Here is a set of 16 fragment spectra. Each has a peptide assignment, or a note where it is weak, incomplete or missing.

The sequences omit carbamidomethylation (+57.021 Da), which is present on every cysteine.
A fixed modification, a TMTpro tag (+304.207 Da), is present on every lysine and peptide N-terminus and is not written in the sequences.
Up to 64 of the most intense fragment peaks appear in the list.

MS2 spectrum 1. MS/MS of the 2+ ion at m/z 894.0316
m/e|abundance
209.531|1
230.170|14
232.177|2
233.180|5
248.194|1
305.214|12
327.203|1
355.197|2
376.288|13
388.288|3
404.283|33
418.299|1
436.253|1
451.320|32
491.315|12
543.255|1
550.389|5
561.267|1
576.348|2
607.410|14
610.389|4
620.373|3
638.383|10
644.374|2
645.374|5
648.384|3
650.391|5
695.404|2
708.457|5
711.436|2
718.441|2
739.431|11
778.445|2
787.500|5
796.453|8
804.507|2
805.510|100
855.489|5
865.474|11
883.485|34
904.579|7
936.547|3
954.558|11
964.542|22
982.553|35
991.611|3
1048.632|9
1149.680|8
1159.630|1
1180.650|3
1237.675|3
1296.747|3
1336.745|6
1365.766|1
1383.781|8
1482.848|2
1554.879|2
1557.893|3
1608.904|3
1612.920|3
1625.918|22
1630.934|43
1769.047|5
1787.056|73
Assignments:
mz,ion
451.320,y_1 +K
550.389,y_2 +V
607.410,y_3 +G
708.457,y_4 +T
805.510,y_5 +P
904.579,y_6 +V
991.611,y_7 +S
1048.632,y_8 +G
1149.680,y_9 +T
1296.747,y_10 +F
1383.781,y_11 +S
404.283,b_1 +V
491.315,b_2 +S
638.383,b_3 +F
739.431,b_4 +T
796.453,b_5 +G
883.485,b_6 +S
982.553,b_7 +V
1180.650,b_9 +PT
1237.675,b_10 +G
1336.745,b_11 +V
787.500,y_5-H2O
1365.766,y_11-H2O
620.373,b_3-H2O
778.445,b_5-H2O
865.474,b_6-H2O
964.542,b_7-H2O
376.288,a_1
610.389,a_3
711.436,a_4
855.489,a_6
954.558,a_7
1787.056,parent
355.197,int. VPTG
305.214,intact tag
Call: VSFTGSVPTGVK
How sure: 99%
Alternatives: none close
Mods: only the fixed ones | Explained intensity: 78%

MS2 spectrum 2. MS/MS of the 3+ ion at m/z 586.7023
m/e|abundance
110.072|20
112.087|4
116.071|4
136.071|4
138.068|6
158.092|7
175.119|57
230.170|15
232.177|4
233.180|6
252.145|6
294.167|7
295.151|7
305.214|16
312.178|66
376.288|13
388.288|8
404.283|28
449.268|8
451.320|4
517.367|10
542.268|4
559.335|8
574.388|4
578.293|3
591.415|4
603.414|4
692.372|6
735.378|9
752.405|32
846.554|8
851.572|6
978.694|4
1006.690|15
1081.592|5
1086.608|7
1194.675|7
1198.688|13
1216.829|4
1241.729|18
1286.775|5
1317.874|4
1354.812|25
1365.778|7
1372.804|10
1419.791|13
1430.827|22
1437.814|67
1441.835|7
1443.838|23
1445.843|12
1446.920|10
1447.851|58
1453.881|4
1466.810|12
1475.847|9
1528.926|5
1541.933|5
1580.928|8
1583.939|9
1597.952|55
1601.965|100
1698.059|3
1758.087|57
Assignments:
mz,ion
175.119,y_1 +R
312.178,y_2 +H
542.268,y_4 +TE
752.405,y_6 +PL
1241.729,y_8 +GK
1354.812,y_9 +I
404.283,b_1 +V
517.367,b_2 +I
574.388,b_3 +G
1006.690,b_4 +K
1216.829,b_6 +PL
1317.874,b_7 +T
1446.920,b_8 +E
158.092,y_1-NH3
294.167,y_2-H2O
295.151,y_2-NH3
735.378,y_6-NH3
376.288,a_1
978.694,a_4
1758.087,parent
578.293,int. PLTEH
603.414,int. IGK
110.072,imm. H
112.087,imm. R-NH3
305.214,intact tag
Call: VIGKPLTEHR
How sure: 99%
Alternatives: none close
Mods: only the fixed ones | Explained intensity: 43%

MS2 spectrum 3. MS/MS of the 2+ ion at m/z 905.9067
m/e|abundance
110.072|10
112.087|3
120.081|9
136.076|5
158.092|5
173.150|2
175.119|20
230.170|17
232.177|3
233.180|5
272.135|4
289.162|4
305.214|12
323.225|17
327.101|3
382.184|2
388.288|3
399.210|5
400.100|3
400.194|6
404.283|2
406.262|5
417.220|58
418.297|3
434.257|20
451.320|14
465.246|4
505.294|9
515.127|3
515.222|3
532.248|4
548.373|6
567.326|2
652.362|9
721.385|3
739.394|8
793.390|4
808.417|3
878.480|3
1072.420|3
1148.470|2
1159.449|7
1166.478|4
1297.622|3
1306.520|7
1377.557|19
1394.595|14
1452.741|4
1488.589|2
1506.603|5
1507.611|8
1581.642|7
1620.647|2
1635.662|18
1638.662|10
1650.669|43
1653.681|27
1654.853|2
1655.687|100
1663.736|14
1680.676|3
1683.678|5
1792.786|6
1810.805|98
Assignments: nothing assigned
Call: no reliable match

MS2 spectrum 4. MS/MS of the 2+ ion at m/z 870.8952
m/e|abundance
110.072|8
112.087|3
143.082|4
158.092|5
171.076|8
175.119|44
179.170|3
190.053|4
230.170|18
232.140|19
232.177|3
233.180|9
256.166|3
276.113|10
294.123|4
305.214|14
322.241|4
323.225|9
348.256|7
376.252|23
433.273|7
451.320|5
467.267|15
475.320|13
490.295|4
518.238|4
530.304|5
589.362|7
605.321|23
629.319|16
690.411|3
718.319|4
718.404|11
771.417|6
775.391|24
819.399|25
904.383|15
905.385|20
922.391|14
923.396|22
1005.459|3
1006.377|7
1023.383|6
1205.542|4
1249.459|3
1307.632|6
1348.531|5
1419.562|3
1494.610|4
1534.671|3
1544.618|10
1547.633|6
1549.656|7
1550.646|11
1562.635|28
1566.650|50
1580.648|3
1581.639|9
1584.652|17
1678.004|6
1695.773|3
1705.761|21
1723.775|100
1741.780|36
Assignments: nothing assigned
Call: no confident match

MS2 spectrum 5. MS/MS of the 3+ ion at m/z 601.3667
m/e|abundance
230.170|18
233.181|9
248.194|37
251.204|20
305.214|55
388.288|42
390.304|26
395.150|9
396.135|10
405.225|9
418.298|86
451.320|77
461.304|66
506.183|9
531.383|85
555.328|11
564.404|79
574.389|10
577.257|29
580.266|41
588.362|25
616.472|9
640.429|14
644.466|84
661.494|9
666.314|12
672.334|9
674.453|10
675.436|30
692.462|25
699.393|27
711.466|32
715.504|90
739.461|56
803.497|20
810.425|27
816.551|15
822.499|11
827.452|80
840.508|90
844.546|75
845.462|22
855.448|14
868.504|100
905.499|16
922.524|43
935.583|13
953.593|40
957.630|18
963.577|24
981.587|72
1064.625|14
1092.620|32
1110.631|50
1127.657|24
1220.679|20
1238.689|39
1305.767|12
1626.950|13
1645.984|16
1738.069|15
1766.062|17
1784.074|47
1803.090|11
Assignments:
mz,ion
451.320,y_1 +K
564.404,y_2 +I
692.462,y_3 +Q
981.587,b_3 +EKD
1110.631,b_4 +E
1238.689,b_5 +Q
674.453,y_3-H2O
675.436,y_3-NH3
803.497,y_4-H2O
963.577,b_3-H2O
1092.620,b_4-H2O
1220.679,b_5-H2O
953.593,a_3
305.214,intact tag
Call: EKDEQIK
How sure: 75%
Alternatives: none close

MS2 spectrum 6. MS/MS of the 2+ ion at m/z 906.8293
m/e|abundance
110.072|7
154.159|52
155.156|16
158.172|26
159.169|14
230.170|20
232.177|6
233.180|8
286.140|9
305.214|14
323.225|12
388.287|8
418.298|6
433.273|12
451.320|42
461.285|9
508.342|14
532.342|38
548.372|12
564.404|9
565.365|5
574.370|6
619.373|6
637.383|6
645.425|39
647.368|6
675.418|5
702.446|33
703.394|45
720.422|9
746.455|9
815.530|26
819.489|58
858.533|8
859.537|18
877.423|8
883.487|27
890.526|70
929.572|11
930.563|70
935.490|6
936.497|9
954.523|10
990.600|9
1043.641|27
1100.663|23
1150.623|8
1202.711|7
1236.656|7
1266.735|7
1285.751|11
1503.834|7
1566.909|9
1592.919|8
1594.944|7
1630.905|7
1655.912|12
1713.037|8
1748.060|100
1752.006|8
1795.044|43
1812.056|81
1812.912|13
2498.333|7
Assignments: nothing assigned
Call: not identified

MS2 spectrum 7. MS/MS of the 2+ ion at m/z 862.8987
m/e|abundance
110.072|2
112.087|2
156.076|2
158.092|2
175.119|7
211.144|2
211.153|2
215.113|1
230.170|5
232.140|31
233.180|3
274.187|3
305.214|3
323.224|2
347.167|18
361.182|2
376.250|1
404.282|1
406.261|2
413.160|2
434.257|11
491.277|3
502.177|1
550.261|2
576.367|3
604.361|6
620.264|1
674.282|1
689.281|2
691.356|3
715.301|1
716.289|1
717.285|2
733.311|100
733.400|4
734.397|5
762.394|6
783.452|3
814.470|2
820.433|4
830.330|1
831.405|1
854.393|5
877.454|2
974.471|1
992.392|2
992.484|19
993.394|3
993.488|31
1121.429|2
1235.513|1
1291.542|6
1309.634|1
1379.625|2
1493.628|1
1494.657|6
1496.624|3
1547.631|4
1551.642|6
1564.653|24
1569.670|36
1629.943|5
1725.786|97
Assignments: nothing assigned
Call: no reliable match

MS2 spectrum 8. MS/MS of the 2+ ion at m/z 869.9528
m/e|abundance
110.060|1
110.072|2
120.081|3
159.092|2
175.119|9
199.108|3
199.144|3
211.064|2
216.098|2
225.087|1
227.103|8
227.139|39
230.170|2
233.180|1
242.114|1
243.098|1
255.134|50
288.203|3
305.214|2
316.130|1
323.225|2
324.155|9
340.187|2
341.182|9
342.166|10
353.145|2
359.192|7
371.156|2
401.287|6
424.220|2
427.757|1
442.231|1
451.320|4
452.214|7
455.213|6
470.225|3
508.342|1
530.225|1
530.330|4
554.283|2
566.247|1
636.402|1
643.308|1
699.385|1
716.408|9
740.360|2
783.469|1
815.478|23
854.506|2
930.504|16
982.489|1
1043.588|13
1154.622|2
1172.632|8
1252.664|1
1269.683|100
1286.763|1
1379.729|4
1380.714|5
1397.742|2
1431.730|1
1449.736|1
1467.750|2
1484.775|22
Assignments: nothing assigned
Call: not identified

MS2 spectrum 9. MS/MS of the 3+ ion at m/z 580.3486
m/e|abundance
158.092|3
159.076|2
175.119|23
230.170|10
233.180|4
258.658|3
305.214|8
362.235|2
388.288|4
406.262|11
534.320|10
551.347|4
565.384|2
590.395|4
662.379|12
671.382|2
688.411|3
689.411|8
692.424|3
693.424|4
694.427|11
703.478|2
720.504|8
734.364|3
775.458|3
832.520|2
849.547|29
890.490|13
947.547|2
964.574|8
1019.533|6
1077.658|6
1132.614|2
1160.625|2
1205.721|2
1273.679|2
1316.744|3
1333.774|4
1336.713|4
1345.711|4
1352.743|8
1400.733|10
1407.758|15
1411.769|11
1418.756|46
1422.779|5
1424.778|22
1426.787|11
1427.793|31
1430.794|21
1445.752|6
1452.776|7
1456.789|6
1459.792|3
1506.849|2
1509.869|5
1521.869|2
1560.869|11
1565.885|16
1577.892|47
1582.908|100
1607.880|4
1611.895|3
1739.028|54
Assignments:
mz,ion
175.119,y_1 +R
720.504,y_3 +LK
1205.721,y_8
1333.774,y_9 +Q
406.262,b_1 +T
534.320,b_2 +Q
1019.533,b_7
1132.614,b_8 +L
158.092,y_1-NH3
590.395,y_2-NH3
703.478,y_3-NH3
1316.744,y_9-NH3
1739.028,parent
305.214,intact tag
Call: TQDEVAALKR
How sure: 70%
Alternatives: none close

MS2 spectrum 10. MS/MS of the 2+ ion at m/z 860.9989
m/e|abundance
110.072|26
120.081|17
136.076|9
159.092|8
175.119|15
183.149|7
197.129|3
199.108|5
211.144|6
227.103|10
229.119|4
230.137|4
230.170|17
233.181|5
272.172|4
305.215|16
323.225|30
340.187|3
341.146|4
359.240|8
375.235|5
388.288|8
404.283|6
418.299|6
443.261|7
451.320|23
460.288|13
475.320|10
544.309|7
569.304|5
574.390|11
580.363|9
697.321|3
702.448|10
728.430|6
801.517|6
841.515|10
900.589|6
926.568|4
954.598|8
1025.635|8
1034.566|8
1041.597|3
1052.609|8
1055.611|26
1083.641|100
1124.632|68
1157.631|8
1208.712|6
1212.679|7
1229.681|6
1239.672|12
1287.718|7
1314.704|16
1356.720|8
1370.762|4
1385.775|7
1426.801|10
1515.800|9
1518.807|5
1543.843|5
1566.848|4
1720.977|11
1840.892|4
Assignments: nothing assigned
Call: not identified

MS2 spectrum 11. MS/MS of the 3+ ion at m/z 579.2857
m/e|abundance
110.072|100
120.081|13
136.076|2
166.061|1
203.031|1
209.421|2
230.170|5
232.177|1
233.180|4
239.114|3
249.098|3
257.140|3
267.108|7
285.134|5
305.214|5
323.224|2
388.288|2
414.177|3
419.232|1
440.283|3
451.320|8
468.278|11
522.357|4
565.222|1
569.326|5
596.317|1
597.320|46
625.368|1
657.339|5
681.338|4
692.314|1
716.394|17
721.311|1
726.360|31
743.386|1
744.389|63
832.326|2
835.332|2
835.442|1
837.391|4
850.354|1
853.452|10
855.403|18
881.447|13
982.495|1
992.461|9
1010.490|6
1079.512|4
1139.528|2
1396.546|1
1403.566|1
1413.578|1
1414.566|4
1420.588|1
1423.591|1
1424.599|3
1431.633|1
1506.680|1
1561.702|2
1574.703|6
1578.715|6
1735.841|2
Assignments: nothing assigned
Call: no peptide assigned

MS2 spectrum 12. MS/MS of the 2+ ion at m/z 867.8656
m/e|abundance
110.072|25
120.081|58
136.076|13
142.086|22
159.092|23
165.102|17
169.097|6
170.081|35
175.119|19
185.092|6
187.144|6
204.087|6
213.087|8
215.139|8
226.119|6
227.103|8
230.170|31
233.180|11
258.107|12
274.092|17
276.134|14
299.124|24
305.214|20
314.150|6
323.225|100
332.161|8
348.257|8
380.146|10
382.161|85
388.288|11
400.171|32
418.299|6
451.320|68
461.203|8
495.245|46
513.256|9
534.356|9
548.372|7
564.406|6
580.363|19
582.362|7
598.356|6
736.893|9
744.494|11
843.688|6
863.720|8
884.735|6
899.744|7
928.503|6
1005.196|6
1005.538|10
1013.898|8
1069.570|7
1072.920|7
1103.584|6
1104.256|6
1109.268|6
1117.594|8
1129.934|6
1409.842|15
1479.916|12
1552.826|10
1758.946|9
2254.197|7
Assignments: nothing assigned
Call: no confident match

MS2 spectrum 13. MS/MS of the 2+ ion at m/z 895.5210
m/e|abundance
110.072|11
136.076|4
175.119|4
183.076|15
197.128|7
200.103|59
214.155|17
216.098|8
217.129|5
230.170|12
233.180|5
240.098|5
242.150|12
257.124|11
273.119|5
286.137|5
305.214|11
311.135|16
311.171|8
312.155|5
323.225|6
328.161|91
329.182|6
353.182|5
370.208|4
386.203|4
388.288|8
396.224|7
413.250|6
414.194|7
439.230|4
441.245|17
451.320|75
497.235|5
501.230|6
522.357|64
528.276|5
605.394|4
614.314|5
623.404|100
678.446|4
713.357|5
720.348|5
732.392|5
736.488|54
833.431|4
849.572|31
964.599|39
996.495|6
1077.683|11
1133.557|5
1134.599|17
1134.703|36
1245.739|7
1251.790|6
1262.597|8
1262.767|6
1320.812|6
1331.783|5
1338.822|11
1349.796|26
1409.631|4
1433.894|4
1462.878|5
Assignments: nothing assigned
Call: not identified

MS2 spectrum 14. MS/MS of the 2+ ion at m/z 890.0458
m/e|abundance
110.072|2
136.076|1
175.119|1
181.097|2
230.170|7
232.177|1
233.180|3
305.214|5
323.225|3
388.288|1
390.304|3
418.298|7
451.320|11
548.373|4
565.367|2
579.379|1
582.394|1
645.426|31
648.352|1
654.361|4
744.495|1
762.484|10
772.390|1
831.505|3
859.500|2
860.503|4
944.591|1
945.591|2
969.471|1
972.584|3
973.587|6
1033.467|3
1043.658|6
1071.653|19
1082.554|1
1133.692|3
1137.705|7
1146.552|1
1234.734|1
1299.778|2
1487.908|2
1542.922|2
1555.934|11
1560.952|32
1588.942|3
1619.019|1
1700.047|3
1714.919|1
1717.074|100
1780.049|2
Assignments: nothing assigned
Call: none found

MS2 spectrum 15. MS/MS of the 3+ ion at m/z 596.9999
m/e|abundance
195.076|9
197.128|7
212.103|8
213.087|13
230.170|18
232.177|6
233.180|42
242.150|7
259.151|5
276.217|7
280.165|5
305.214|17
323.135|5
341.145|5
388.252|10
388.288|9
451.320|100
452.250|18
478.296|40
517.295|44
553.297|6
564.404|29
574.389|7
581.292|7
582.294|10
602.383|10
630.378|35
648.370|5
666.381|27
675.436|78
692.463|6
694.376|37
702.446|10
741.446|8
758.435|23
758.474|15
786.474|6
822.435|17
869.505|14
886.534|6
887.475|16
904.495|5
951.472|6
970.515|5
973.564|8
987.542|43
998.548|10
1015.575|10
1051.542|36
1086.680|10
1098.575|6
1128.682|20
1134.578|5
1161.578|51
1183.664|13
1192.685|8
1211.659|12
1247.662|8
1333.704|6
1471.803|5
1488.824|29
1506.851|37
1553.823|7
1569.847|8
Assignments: nothing assigned
Call: unidentified

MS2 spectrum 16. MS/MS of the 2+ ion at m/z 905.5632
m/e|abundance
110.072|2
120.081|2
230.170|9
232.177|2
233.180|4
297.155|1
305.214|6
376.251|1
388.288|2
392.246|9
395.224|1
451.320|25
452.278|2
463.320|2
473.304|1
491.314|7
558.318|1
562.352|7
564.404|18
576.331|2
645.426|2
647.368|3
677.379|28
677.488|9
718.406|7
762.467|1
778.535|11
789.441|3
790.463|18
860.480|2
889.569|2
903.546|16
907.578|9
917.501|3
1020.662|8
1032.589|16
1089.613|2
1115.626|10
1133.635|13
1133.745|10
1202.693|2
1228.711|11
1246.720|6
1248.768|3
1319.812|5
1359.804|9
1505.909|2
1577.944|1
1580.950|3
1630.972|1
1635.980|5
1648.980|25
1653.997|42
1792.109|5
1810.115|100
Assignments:
mz,ion
451.320,y_1 +K
564.404,y_2 +L
677.488,y_3 +L
778.535,y_4 +T
1133.745,y_7 +RAQ
1032.589,b_6
1133.635,b_7 +T
1246.720,b_8 +L
1359.804,b_9 +L
889.569,y_5-NH3
1115.626,b_7-H2O
558.318,b_7-H2O++
1228.711,b_8-H2O
1810.115,parent
305.214,intact tag
Call: IMQRAQTLLK
How sure: 75%
Alternatives: none close

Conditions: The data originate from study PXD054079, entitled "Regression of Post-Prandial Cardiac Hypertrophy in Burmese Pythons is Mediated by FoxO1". Material from Python bivittatus was analysed. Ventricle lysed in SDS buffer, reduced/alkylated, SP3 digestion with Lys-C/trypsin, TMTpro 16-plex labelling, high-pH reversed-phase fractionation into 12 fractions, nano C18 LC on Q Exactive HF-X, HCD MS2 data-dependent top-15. Proteolysis was carried out with trypsin. Source instrument: Q Exactive HF-X. Peaks come from MaxQuant's processed lists, in which most multiply charged fragments are given as 1+.